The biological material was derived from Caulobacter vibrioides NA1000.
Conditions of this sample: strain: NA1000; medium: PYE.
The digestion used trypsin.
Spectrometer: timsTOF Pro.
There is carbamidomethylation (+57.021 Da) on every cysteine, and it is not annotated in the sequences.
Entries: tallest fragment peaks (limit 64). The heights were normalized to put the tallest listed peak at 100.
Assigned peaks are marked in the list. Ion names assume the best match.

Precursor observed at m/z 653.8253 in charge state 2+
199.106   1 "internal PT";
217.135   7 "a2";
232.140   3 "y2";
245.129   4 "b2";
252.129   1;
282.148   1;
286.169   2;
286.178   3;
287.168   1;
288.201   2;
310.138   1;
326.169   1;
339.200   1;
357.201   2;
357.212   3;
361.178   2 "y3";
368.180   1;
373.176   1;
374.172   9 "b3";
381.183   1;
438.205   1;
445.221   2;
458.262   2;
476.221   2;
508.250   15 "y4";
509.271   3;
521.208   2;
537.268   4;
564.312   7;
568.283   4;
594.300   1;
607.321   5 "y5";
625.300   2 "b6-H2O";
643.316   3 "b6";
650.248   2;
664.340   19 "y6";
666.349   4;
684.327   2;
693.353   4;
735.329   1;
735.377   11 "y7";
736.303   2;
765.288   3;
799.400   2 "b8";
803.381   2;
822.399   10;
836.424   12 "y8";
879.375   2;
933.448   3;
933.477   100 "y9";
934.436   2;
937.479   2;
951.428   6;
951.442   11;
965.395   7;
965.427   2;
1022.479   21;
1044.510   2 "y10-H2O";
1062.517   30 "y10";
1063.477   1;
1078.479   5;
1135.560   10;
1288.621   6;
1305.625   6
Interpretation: MIEPTAGVFEGR [high, 99%]
PTMs: none; Molecular formula: C57H91N15O18S; Monoisotopic mass: 1305.6387 Da; Share of listed intensity explained: 58%; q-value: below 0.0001; Stretches of unproven order: M1-I2, G11-R12
Probable co-eluting peptide: TAIAEEEFELR [z=2] - b3 286.178, y2 288.201, b4 357.212, y4 564.312, y5 693.353, y6 822.399, y7 951.442, y8 1022.479, y9 1135.560